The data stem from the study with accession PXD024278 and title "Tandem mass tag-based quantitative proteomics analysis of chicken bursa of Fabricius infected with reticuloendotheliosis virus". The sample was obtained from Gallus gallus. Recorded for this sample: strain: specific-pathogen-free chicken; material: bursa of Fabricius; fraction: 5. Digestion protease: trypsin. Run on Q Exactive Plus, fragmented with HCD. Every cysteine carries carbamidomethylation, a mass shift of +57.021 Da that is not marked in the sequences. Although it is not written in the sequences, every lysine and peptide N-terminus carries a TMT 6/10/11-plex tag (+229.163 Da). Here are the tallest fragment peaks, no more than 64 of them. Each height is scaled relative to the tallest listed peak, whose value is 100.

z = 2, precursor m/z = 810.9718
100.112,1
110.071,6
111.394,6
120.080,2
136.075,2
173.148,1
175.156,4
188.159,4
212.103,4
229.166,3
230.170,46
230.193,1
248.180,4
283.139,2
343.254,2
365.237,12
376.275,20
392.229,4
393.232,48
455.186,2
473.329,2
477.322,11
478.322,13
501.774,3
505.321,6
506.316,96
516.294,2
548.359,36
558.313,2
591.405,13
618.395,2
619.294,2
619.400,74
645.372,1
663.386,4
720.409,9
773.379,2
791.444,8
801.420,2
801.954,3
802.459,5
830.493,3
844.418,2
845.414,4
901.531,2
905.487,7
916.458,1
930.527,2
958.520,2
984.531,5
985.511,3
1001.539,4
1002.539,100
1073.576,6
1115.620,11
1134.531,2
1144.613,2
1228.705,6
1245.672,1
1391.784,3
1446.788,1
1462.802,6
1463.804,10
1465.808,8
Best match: YLIPNAGDATK - high
PTMs: only the fixed ones; Precursor error: +0.1 ppm; Bond coverage: 10 of 10; Source protein: TBC1 domain family member 23 (TBC1D23, Q5F415); Location: 654-664; Protein's organism: Gallus gallus; Precursor neutral mass: 1619.929 Da
Fragment ions:
376.28: y1
477.32: y2
548.36: y3
663.39: y4
720.41: y5
791.44: y6
905.49: y7
1002.54: y8
501.77: y8++
1115.62: y9
558.31: y9++
1228.71: y10
393.23: b1
506.32: b2
619.40: b3
830.49: b5
901.53: b6
1073.58: b8
1144.61: b9
1245.67: b10
645.37: y4-H2O
984.53: y8-H2O
985.51: y8-NH3
365.24: a1
478.32: a2
591.41: a3
802.46: prec-NH3++
212.10: internal PN
283.14: internal PNA
455.19: internal PNAGD
136.08: immonium Y
230.17: cleaved tag